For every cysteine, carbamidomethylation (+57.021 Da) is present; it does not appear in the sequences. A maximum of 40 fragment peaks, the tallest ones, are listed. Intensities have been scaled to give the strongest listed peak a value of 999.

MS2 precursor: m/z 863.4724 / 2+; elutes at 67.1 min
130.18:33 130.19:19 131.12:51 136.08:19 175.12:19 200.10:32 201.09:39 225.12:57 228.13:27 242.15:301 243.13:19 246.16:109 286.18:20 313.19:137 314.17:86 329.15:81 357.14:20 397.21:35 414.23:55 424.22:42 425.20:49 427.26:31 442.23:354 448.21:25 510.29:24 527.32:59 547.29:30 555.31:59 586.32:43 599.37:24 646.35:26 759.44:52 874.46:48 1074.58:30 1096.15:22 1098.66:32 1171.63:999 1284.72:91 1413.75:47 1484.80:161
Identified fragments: y1 +R at 175.12, y2 +A at 246.16, y4 +SD at 448.21, y5 +V at 547.29, y6 +V at 646.35, y7 +I at 759.44, y8 +D at 874.46, y10 +SI at 1074.58, y11 +P at 1171.63, y11 2+ at 586.32, y12 +I at 1284.72, y13 +E at 1413.75, y14 +A at 1484.80, b2 +IQ at 242.15, b3 +A at 313.19, b4 +E at 442.23, b5 +I at 555.31, b2-NH3 at 225.12, b4-H2O at 424.22, b4-NH3 at 425.20, a4 at 414.23, a5 at 527.32, QA internal at 200.10, AE internal at 201.09, EI internal at 243.13, VVS internal at 286.18, AEI internal at 314.17, QAE internal at 329.15, DIVV internal at 427.26
Peptide: IQAEIPSIDIVVSDAR (99%)
Modified residues: none
Formula: C75H128N20O26
Monoisotopic mass: 1724.9309 Da
Protein match: Vacuolar protein sorting-associated protein (PSYICH_LOCUS2073, A0A9P0CGT8)
Species: Psylliodes chrysocephalus
Measured neutral mass: 1724.930 Da
Residues whose order the peaks leave open: I1-Q2, S7-I8, S13-D14

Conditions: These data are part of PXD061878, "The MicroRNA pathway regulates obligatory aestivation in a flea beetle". Sample: Psylliodes chrysocephalus. Recorded for this sample: material: whole body, adult females (pool of 4). Enzyme: trypsin. Instrument and fragmentation method: Q Exactive, HCD.